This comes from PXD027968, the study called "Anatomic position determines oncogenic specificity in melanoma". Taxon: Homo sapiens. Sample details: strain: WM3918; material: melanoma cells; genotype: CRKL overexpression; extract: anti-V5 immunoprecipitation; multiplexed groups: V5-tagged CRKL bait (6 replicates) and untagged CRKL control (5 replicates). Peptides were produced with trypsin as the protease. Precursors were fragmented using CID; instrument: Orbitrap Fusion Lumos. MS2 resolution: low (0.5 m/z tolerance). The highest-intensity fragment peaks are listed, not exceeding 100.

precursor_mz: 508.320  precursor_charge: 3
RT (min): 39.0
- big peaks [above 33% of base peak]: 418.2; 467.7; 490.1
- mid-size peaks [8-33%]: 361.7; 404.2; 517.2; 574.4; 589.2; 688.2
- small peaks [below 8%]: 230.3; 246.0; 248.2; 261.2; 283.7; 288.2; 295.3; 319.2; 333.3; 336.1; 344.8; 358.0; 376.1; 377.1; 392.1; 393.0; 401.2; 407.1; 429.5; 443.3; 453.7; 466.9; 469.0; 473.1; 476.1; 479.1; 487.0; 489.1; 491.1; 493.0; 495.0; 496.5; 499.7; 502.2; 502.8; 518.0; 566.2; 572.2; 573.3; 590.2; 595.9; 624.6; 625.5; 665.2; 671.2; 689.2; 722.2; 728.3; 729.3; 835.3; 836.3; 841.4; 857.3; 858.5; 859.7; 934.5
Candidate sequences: {"(tmt)-QHAVGIVVNK(tmt)": 0.99}
Intensity explained: 71%
Backbone bonds with an ion: 6 of 9
Protein's organism: Homo sapiens
Observed mass: 1521.938 Da
Order not fixed by the main ion series: Q1-V4
Peak assignments: 376.1 -> y1, 490.1 -> y2, 589.2 -> y3, 688.2 -> y4, 858.5 -> y6, 665.2 -> b4, 361.7 -> b5^2+, 835.3 -> b6, 418.2 -> b6^2+, 467.7 -> b7^2+, 517.2 -> b8^2+, 574.4 -> b9^2+, 473.1 -> y2-NH3, 572.2 -> y3-NH3, 377.1 -> y1 iso1, 491.1 -> y2 iso1, 590.2 -> y3 iso1, 689.2 -> y4 iso1, 836.3 -> b6 iso1